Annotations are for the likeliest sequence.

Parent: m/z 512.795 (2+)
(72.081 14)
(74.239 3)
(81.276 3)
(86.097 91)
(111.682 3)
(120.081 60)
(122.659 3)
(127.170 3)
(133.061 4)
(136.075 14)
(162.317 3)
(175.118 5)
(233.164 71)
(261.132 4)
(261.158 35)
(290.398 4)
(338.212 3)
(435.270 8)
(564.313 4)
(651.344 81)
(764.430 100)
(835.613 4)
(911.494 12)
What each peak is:
86.097	imm L/I
120.081	imm F
175.118	y1
233.164	a2
261.158	b2
435.270	y3
564.313	y4
651.344	y5
764.430	y6
911.494	y7
Potential peptides:
#1 LFISELFR, 0.99
Calculated monoisotopic mass: 1023.5753 Da
Cleavages seen: 6 of 7
Protein match: Uncharacterized protein (SAMN05444388_104105, A0A1M5MAK4)
Position in protein: 157-164
Precursor neutral mass: 1023.575 Da

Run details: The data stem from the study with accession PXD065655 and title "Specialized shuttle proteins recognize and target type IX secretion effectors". The sample under study is from Flavobacterium johnsoniae. The sample: strain: CJ1827 (streptomycin-resistant derivative of ATCC 17061); material: cell lysate; medium: Casitone Yeast Extract (CYE); extract: anti-GFP co-immunoprecipitation after DSSO cross-linking. The proteins had been digested by trypsin. The mass spectrometer was Q Exactive Plus. Where isotope peaks gave a fragment's charge, it was converted to its singly charged m/z.